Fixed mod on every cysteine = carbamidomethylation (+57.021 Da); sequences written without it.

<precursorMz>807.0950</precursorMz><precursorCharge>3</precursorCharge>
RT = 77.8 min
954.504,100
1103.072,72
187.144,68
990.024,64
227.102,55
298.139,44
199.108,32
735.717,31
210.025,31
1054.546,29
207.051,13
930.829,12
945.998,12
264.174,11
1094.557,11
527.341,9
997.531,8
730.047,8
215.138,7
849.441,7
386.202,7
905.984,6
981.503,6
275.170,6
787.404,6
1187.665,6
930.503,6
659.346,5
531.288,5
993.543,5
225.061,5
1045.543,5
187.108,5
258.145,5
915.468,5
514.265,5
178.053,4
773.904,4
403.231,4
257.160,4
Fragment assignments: 275.170: y2, 403.231: y3, 531.288: y4, 659.346: y5, 787.404: y6, 915.468: y7, 849.441: y13^2, 905.984: y14^2, 954.504: y15^2, 990.024: y16^2, 1054.546: y17^2, 1103.072: y18^2, 735.717: y18^3, 215.138: b2, 257.160: y2-H2O, 258.145: y2-NH3, 386.202: y3-NH3, 514.265: y4-NH3, 945.998: y15-NH3^2, 981.503: y16-NH3^2, 1045.543: y17-H2O^2, 1094.557: y18-NH3^2, 187.144: a2, 199.108: int(PE-CO), 227.102: int(PE), 298.139: int(PEA)
Match: TLPEAPLIREQQQQQQQQQK
Certainty: 99%
Runners-up: none in contention
Modified residues: none | Elemental formula: C102H171N33O35 | Error: +0.7 ppm | Intensity explained: 83% | Backbone bonds with an ion: 12 of 19 | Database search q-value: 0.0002 | Organism: Trypanosoma cruzi | Order not fixed by the main ion series: T1-L2, I8-Q13, Q19-K20

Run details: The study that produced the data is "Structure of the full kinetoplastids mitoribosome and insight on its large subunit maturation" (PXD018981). Species in the dataset: Leishmania tarentolae and Trypanosoma cruzi cruzi. The protease used was trypsin. The data come from Q Exactive.